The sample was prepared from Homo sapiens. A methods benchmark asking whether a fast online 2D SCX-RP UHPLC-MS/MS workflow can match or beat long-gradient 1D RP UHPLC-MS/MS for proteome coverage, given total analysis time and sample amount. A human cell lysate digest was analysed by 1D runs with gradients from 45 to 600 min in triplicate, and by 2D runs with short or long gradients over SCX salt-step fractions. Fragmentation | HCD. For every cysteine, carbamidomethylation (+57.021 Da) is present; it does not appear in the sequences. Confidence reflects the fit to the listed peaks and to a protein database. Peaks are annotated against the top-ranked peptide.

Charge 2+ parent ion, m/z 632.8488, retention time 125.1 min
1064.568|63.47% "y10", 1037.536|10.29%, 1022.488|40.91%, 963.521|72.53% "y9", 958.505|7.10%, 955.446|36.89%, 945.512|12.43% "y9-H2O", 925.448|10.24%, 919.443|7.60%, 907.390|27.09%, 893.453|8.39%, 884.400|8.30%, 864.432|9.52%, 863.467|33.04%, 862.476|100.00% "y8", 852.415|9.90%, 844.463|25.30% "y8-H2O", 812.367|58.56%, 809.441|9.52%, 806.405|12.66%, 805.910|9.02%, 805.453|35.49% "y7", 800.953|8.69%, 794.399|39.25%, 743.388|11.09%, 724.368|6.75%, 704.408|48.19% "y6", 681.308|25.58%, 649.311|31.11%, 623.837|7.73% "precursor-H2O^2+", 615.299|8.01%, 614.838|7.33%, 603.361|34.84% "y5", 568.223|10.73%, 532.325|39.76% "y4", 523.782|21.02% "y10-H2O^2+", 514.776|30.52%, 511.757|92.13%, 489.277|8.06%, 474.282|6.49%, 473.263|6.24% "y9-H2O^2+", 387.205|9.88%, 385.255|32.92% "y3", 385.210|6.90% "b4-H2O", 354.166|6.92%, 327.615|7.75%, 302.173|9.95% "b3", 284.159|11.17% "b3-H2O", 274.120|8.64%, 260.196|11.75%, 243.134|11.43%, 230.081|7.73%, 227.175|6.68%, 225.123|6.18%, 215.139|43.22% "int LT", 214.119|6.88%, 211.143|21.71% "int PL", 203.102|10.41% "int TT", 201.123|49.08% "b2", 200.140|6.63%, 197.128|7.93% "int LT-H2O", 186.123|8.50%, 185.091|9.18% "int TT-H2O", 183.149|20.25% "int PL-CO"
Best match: SLTTGTTAFPLR (secure, 99%)
Modifications: none | Calculated mass: 1263.6823 Da | Mass error: +0.6 ppm | Backbone bonds with an ion: 8 of 11 | Species: Homo sapiens | Residues whose order the peaks leave open: S1-L2, P10-R12